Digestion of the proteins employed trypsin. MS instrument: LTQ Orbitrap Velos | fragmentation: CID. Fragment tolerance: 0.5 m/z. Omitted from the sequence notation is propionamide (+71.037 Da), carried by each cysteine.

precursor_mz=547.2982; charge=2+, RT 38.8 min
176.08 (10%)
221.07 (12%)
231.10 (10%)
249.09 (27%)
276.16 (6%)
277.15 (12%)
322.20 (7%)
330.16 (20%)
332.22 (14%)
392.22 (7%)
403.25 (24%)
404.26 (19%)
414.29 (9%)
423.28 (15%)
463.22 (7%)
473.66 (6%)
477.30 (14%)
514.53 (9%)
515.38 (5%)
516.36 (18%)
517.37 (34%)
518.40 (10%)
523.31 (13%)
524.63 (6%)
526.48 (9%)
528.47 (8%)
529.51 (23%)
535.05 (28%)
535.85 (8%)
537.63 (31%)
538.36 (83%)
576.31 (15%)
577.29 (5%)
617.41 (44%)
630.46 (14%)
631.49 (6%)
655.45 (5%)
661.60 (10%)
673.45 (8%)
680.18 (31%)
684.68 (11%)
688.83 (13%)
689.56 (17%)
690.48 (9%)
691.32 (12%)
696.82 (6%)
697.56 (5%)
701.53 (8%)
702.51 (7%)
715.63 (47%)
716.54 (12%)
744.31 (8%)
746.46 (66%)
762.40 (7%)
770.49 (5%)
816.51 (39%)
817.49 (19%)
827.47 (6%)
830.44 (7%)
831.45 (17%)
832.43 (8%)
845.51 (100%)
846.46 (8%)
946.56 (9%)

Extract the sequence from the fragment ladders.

Converting the precursor at m/z 547.2982 (2+) to neutral mass gives 1092.582 Da.

The y series is read from the C-terminus and starts from water plus a proton (19.018):
y? 332.22: +313.20 = a gap, left open
y? 403.25: +71.03 = A
y? 516.36: +113.11 = L/I
y? 617.41: +101.05 = T
y? 746.46: +129.05 = E
y? 845.51: +99.05 = V
y? 946.56: +101.05 = T
Remaining mass between the last y ion and MH+: 147.03 = F

b series, N-terminal residue first, counted from a proton (1.007):
b2 249.09: +248.08 = a gap that fits F + T, or M(+15.99) + T (order open)
b4 477.30: +228.21 = a gap that fits D + L/I, or E + V, or M + P, or N + N (order open)
b6 691.32: +214.02 = a gap that fits D + V, or L/I + T (order open)
b7 762.40: +71.08 = A
Final b -> MH+ less water: 313.18 = a gap, left open

Together the steps give FTVETLA[313.20 Da], with each open stretch written as its mass. Any L could be I.

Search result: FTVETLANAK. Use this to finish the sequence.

The gap of 313.20 is NAK, calculated 313.175.
Calculated mass 1092.582 Da; observed 1092.582 Da.

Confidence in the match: 99%
Explained peaks:
845.51	y8
538.36	precursor-H2O(2+)
746.46	y7
617.41	y6
249.09	b2
403.25	y4
330.16	b3-H2O
516.36	y5
423.28	y8(2+)
477.30	b4
332.22	y3
221.07	a2
691.32	b6
231.10	b2-H2O
946.56	y9
673.45	b6-H2O
744.31	b7-H2O
846.46	y8 iso1
762.40	b7
827.47	y8-H2O